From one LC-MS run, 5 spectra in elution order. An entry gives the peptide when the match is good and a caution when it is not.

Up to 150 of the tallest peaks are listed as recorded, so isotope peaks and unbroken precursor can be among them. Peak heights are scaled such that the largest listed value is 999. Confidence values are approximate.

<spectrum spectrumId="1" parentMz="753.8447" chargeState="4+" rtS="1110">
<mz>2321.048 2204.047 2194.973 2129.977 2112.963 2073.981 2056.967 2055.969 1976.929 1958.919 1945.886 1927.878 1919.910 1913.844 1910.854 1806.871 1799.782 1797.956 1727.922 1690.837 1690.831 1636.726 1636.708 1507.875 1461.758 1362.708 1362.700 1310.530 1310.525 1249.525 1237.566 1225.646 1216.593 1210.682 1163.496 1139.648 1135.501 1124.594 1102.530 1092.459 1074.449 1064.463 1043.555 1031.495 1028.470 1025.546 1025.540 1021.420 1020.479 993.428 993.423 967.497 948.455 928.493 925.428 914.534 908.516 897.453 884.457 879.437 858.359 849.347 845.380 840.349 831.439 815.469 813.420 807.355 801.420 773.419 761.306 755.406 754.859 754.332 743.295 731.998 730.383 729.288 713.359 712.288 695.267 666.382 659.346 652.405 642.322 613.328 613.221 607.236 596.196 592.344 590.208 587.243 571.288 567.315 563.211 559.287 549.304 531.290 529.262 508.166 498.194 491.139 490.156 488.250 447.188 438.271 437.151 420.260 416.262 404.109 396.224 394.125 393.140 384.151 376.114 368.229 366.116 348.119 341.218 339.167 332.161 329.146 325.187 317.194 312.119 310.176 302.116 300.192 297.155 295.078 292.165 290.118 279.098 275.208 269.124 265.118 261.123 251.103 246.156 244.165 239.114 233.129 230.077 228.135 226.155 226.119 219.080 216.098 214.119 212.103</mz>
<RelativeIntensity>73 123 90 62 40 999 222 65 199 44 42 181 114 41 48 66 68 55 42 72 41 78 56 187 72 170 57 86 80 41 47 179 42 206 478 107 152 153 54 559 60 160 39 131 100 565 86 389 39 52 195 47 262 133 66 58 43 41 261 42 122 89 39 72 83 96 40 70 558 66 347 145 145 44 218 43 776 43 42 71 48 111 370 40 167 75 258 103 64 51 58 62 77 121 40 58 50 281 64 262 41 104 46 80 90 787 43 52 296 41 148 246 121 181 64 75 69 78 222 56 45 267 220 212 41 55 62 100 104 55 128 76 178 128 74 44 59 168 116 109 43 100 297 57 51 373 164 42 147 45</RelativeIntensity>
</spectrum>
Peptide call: SIVNDYDMPGNDNDVHTSENKVEYKK via the M+1 peak - 0.90; or SIVNDYDMPGN(+0.98)DNDVHTSENKVEYKK - 0.05
Elemental formula: C127H195N35O48S
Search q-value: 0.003
From protein: RNA helicase (PF3D7_0810600, Q8IAU1)
Location: 548-573
Neutral mass: 3011.350 Da (M+1 peak)
Peak identities, taking the likeliest candidate: 275.208 y2, 438.271 y3, 567.315 y4, 666.382 y5, 908.516 y7, 1124.594 y9, 1225.646 y10, 613.328 y10(2+), 1362.708 y11, 1461.758 y12, 1690.837 y14, 1919.910 y16, 1976.929 y17, 2073.981 y18, 300.192 b3, 529.262 b5, 807.355 b7, 1092.459 b10, 420.260 y3-H2O, 549.304 y4-H2O, 1958.919 y17-H2O, 2055.969 y18-H2O, 2056.967 y18-NH3, 396.224 b4-H2O, 1074.449 b10-H2O, 269.124 internal PGN, 329.146 internal VND, 384.151 internal PGND, 393.140 internal NDY, 394.125 internal DYD, 498.194 internal PGNDN, 508.166 internal NDYD, 613.221 internal PGNDND

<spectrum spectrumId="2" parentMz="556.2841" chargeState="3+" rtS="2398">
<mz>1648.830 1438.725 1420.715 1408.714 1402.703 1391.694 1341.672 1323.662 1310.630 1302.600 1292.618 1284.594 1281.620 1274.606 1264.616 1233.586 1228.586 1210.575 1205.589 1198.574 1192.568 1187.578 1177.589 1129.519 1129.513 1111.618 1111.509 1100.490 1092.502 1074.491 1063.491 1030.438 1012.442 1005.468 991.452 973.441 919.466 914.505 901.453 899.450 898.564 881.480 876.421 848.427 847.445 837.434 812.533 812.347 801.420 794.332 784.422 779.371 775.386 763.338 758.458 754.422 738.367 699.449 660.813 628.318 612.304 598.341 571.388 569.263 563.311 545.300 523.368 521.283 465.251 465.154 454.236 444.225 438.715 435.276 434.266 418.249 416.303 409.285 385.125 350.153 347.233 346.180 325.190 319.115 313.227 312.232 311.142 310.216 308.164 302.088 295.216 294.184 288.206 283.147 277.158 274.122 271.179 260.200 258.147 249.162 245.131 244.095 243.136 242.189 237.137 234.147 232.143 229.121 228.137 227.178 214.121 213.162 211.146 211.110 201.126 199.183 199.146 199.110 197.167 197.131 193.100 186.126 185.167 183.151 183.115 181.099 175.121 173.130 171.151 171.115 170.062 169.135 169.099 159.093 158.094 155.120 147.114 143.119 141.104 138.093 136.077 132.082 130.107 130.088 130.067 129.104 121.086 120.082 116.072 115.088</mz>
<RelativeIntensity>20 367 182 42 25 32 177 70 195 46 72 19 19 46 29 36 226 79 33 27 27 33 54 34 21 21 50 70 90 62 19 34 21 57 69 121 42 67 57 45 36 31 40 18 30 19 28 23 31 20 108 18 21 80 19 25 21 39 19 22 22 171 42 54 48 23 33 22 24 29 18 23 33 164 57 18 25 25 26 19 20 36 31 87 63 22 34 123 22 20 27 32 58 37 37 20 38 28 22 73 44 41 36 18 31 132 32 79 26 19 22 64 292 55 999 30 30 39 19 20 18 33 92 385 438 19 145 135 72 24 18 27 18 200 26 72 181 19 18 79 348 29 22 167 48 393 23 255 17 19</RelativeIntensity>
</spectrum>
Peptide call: EVPLVVSNDIESLSK with a potassium ion in place of a proton (+37.956 Da); the site is not settled - 0.90
From protein: Large ribosomal subunit protein uL4 (PF3D7_0507100, Q8I431)
Location: 149-163
Neutral mass: 1665.830 Da
Peak identities: 147.114 y1, 234.147 y2, 347.233 y3, 434.266 y4, 563.311 y5, 1030.438 y9, 1129.519 y10, 1228.586 y11, 1341.672 y12, 1438.725 y13, 229.121 b2, 991.452 b9, 1233.586 b11, 129.104 y1-H2O, 130.088 y1-NH3, 545.300 y5-H2O, 812.347 y7-NH3, 1012.442 y9-H2O, 1111.509 y10-H2O, 1210.575 y11-H2O, 1323.662 y12-H2O, 1420.715 y13-H2O, 211.110 b2-H2O, 308.164 b3-H2O, 973.441 b9-H2O, 1302.600 b12-H2O, 201.126 a2, 1205.589 a11, 310.216 internal VPL, 312.232 internal LVV, 409.285 internal VPLV, 130.107 y1-H2O+i

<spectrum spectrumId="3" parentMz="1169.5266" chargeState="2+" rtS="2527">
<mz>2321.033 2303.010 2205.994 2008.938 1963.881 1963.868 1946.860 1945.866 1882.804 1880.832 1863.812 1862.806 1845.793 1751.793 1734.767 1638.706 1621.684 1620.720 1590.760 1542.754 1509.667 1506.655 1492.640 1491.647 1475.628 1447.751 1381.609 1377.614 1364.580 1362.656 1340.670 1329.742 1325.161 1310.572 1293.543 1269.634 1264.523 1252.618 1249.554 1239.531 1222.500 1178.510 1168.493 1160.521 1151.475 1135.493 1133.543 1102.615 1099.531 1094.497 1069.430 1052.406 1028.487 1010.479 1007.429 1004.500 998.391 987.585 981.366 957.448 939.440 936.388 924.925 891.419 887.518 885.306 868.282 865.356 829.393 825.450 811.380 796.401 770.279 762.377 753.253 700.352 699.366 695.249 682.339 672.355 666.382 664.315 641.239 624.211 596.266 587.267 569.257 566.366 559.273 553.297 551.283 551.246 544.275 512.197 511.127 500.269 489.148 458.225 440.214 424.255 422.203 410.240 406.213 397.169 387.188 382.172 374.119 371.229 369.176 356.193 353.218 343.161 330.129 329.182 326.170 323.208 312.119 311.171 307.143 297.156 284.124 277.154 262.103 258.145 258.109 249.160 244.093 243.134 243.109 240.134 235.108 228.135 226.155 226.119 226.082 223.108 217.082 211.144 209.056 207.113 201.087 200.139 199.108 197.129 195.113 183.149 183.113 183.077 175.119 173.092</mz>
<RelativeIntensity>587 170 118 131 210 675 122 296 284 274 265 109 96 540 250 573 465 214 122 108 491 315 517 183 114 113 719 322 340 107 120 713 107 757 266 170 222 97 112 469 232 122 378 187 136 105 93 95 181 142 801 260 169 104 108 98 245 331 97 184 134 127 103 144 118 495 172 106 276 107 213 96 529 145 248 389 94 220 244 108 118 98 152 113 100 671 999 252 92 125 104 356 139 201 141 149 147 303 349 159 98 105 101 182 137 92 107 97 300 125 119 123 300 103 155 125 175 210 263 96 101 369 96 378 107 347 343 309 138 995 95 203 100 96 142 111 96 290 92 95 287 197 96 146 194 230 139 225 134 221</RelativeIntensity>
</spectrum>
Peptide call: EAEKELEQAAAVAIDEEDIEN with a sodium ion in place of a proton (+21.982 Da); the site is not settled - 0.90
From protein: GTP-binding nuclear protein Ran (P38545)
Location: 194-214
Neutral mass: 2337.039 Da
Peak identities: 262.103 y2, 512.197 y4, 641.239 y5, 770.279 y6, 885.306 y7, 998.391 y8, 1069.430 y9, 1239.531 y11, 1310.572 y12, 1381.609 y13, 1509.667 y14, 1638.706 y15, 1751.793 y16, 1880.832 y17, 2008.938 y18, 201.087 b2, 330.129 b3, 458.225 b4, 587.267 b5, 700.352 b6, 829.393 b7, 957.448 b8, 1028.487 b9, 1099.531 b10, 1269.634 b12, 1340.670 b13, 1963.868 b18, 2205.994 b20, 244.093 y2-H2O, 624.211 y5-NH3, 753.253 y6-NH3, 868.282 y7-NH3, 981.366 y8-NH3, 1052.406 y9-NH3, 1151.475 y10-NH3, 1222.500 y11-NH3, 1293.543 y12-NH3, 1364.580 y13-NH3, 1491.647 y14-H2O, 1492.640 y14-NH3, 1621.684 y15-NH3, 1734.767 y16-NH3, 1863.812 y17-NH3, 183.077 b2-H2O, 312.119 b3-H2O, 440.214 b4-H2O, 569.257 b5-H2O, 682.339 b6-H2O, 811.380 b7-H2O, 939.440 b8-H2O, 1010.479 b9-H2O, 1945.866 b18-H2O, 1094.497 b20-H2O(2+), 173.092 a2, 559.273 a5, 672.355 a6, 1160.521 precursor-H2O(2+), 240.134 internal EK-H2O, 243.134 internal EL, 258.109 internal EQ, 258.145 internal EK, 311.171 internal AEK-H2O, 329.182 internal AEK, 353.218 internal KEL-H2O, 369.176 internal EKE-H2O, 371.229 internal KEL, 374.119 internal DEE, 387.188 internal EKE, 500.269 internal EKEL, 511.127 internal DEED(+21.98), 1946.860 b18-H2O+i

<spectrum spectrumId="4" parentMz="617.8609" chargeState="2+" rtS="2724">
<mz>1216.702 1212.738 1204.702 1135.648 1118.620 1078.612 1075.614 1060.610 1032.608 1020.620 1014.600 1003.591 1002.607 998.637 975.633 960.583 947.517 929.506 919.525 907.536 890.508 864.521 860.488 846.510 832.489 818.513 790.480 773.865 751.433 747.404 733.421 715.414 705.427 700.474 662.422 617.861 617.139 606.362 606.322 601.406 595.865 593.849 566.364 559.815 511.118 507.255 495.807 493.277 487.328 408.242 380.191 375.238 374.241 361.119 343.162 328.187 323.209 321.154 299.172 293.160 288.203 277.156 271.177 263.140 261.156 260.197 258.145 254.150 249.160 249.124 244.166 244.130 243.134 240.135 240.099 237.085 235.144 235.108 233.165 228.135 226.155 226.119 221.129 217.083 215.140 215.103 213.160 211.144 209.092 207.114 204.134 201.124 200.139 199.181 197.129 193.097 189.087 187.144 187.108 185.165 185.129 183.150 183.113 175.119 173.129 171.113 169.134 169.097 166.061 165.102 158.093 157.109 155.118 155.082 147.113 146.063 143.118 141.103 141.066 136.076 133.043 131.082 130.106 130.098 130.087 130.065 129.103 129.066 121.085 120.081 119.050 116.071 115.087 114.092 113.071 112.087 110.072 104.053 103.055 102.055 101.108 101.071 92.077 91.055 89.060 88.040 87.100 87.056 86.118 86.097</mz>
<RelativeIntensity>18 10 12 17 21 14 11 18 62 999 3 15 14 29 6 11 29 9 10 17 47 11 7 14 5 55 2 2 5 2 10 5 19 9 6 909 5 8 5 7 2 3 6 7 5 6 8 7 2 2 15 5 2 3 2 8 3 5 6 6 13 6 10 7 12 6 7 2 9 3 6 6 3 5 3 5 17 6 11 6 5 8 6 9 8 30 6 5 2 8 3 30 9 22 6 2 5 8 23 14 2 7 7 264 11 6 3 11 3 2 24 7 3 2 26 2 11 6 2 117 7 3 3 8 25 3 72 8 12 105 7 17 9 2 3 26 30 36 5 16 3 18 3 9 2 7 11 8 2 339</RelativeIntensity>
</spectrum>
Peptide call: unassigned
Neutral mass: 1233.707 Da

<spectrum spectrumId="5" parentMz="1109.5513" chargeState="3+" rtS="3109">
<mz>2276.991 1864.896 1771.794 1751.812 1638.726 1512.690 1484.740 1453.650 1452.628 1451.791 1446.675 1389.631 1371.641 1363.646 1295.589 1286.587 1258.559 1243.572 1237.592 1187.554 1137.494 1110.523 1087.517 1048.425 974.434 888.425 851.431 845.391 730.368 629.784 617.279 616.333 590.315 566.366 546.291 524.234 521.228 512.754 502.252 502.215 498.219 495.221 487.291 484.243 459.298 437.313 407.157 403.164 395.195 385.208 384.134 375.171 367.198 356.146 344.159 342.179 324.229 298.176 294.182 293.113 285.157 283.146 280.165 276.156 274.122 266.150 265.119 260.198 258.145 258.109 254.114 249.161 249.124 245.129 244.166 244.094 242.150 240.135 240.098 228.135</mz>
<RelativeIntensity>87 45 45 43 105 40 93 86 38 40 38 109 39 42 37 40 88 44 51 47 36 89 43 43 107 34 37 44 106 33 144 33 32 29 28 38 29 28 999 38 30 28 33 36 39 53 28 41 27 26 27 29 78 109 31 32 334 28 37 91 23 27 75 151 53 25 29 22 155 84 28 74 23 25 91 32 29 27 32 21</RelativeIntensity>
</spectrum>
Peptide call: no confident match
Neutral mass: 3325.632 Da

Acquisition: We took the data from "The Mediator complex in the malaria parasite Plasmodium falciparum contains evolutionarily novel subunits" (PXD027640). Source species: Plasmodium falciparum 3D7. The study asks whether Plasmodium falciparum has a Mediator complex. It identifies interaction partners of the conserved Mediator subunit PfMed31 by co-immunoprecipitation of HA-tagged PfMed31 from parasites, followed by mass spectrometry. Only one pull-down run is deposited. Sample details: strain: 3D7; genotype: PfMed31 HA-tagged; treatment: bait: PfMed31-HA. Digest: trypsin. Measurements were performed with Q Exactive as the instrument.